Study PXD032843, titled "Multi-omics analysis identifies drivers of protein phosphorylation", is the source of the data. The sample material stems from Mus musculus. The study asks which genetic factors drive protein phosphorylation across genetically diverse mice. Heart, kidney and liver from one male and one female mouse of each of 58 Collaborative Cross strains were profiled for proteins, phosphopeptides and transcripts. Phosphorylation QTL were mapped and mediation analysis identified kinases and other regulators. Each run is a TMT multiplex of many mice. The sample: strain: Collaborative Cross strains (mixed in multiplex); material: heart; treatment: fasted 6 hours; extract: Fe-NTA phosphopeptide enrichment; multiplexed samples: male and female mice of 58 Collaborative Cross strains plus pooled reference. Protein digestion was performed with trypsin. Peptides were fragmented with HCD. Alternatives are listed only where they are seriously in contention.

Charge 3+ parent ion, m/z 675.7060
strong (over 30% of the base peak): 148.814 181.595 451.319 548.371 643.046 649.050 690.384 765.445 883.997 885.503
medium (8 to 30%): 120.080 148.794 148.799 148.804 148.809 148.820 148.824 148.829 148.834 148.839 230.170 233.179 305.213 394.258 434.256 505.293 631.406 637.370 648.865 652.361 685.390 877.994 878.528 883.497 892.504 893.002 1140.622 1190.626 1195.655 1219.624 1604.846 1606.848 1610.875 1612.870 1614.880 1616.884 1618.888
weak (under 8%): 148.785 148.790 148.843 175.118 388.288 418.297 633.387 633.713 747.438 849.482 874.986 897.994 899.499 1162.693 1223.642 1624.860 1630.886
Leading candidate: (tmtpro)-EAFLLFDRT(ph)PK(tmtpro) (confident)
Molecular formula: C79[13C]14H148N17[15N]4O26P; Theoretical neutral mass: 2024.0993 Da; Backbone bonds with an ion: 9 of 10; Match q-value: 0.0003; From protein: Myosin light chain 3 (Myl3, P09542); Measured neutral mass: 2024.096 Da; Residues the ladder does not order: F6-D7
Fragment ions:
mz,ion
643.05,prec-H3PO4+++
690.38,b9-H3PO4++
548.37,y2
451.32,y1
765.45,b4
652.36,b3
434.26,b1
394.26,y4-H3PO4++
120.08,imm(F)
648.87,b8++
1140.62,b7
505.29,b2
878.53,b5
305.21,whole tag
631.41,y3-H3PO4
747.44,b4-H2O
1162.69,y7-H3PO4